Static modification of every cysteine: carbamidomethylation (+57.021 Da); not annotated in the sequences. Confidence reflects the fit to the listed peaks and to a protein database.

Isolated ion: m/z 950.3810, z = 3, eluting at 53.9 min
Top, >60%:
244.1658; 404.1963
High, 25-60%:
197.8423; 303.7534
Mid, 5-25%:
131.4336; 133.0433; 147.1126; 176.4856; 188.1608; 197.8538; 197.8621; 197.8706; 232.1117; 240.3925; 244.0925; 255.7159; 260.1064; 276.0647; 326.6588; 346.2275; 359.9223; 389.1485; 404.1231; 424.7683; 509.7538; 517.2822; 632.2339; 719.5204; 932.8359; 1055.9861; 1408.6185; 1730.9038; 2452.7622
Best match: CVENECVCDAGFTGEDCSELICPK
Certainty: 90%
Next best: none found
Chemical formula: C113H177N31O45S5
Backbone bonds with an ion: 8 of 23
Source protein: Tenascin (TNC, A0A3Q2HD92)
Measured neutral mass: 2848.121 Da
Labelled peaks: 404.20: y3 | 244.17: y2 | 232.11: a2 | 133.04: a1 | 244.09: int EN | 389.15: b3 | 517.28: y4 | 260.11: b2 | 276.06: int CD | 632.23: b5 | 404.12: int NEC | 147.11: y1 | 1408.62: y12

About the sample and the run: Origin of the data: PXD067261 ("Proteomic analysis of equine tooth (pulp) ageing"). The sample was obtained from Equus caballus. Sample details: material: dental pulp of cheek tooth; extract: guanidine hydrochloride extract. Digestion enzyme: trypsin. MS instrument: Q Exactive HF.